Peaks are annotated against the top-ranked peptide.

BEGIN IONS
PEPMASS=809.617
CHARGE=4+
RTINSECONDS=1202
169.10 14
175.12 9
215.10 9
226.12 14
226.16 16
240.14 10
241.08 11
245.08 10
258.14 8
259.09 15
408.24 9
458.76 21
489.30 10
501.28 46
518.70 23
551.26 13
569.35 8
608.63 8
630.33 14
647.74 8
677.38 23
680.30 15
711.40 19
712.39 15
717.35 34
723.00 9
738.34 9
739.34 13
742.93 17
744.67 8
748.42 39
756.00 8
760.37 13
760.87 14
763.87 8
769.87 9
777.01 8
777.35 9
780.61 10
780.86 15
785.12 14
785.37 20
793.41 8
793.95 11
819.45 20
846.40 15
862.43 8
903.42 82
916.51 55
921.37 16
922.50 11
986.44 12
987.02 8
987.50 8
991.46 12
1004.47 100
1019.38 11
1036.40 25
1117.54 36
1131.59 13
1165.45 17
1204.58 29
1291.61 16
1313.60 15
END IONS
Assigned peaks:
489.30 → y4
677.38 → y6
748.42 → y7
819.45 → y8
916.51 → y9
458.76 → y9^2
1131.59 → y11
742.93 → y14^2
922.50 → y17^2
987.02 → y18^2
551.26 → b5
680.30 → b6
921.37 → b9-98
1036.40 → b10-98
518.70 → b10-98^2
1165.45 → b11-98
647.74 → b12-98^2
785.12 → parent-98^4
240.14 → int. PAA
785.37 → parent-98^4 isotope
Peptide candidates: {"LANHDEGS(ph)DDEEEETPKKNTPAASTTQLK": "90%"}
Mods: phosphorylation on S8
Chemical formula: C129H208N37O58P
Share of listed intensity explained: 33%
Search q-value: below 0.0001
Protein match: Coiled-coil and C2 domain-containing protein 1A (Cc2d1a, E9PX94)
Protein positions: 383-411
Protein's organism: Mus musculus
Observed mass: 3234.439 Da
Residues the ladder does not order: L1-D5, G7-E11, E13-T15, P16-K18, N19-T20, S24-T25, T26-K29
Probable co-eluting peptide: VDNSSLTGESEPQTR, charge 2, m/z 810.38; its peaks: y1 175.12, b2 215.10, y4 501.28, y6 717.35, y7 846.40, y8 903.42, y9 1004.47, y10 1117.54, y11 1204.58, y12 1291.61

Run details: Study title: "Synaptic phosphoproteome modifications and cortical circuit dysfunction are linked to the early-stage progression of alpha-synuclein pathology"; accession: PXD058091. The sample derives from Mus musculus. Conditions of this sample: strain: C57; material: sensorimotor cortex homogenate; treatment: monomeric alpha-synuclein (control); time: 3 months post-injection; extract: phosphopeptide enrichment (PolyMAC). Protease: trypsin. Spectra were recorded on Orbitrap Fusion Lumos using HCD fragmentation.